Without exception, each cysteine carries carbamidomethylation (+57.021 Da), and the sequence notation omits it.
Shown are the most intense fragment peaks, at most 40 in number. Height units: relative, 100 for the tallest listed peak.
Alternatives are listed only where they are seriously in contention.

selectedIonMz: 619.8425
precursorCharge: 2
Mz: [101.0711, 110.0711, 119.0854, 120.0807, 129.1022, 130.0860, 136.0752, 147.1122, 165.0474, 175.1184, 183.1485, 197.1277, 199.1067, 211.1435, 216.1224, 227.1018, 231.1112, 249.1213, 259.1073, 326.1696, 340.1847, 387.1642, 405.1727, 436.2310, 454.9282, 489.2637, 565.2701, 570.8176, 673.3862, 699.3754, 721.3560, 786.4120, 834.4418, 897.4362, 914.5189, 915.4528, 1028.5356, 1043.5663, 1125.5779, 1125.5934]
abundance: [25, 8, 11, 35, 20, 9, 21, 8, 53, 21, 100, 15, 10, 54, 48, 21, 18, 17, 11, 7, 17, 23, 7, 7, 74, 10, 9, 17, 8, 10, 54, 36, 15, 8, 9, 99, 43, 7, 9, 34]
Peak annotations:
| m/z | ion |
|---|---|
| 183.1485 | a_2 |
| 915.4528 | y_7 |
| 211.1435 | b_2 |
| 1028.5356 | y_8 |
| 786.4120 | y_6 |
| 120.0807 | imm F |
| 1125.5934 | y_9 |
| 175.1184 | y_1 |
| 136.0752 | imm Y |
| 231.1112 | int(TF-H2O) |
| 340.1847 | int(PIE) |
| 249.1213 | int(TF) |
| 699.3754 | y_5 |
| 897.4362 | y_7-H2O |
Likeliest peptide: IPIESTFLYR (99%)
Matched intensity: 51%
Precursor neutral mass: 1237.670 Da

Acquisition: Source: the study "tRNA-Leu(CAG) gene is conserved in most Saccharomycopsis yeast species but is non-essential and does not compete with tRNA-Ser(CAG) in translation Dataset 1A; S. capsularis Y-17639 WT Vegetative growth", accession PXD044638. The sample derives from Saccharomycopsis capsularis. The sample: strain: NRRL Y-17639; genotype: wild type; material: cells; medium: YPD agar; time: vegetative growth, 3 days. Protease for the digest: trypsin. Note that the instrument was Q Exactive. Fragment m/z values are singly charged equivalents where a charge could be assigned, and as recorded otherwise.